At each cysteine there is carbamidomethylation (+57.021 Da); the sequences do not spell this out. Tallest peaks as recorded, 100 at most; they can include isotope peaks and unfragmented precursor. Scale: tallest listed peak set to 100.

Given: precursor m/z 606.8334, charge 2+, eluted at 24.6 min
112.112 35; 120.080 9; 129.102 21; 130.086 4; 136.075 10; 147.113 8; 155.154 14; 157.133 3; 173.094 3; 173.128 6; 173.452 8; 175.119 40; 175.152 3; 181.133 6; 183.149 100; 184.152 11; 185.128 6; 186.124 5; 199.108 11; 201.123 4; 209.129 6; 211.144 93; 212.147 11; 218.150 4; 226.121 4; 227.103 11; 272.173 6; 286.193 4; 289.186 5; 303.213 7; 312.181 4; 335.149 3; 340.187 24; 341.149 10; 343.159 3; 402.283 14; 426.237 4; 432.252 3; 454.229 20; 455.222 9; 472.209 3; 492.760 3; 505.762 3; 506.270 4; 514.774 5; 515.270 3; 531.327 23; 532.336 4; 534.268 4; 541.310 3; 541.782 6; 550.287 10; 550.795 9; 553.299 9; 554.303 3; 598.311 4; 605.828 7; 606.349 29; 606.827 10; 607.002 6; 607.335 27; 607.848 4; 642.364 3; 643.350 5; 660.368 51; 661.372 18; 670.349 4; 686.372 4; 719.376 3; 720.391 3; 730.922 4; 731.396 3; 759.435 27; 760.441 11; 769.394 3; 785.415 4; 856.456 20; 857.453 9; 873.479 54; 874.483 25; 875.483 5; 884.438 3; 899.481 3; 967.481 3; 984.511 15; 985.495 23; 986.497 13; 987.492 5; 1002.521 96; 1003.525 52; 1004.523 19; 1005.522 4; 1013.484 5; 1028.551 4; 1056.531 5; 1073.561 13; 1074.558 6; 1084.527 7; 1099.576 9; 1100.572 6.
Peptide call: no peptide assigned
Observed mass: 1211.652 Da

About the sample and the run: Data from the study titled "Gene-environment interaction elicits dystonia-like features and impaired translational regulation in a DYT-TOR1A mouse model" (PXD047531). Sample organism: Mus musculus. The protease used was trypsin. Fragmentation was carried out by HCD, with Orbitrap Fusion as the instrument.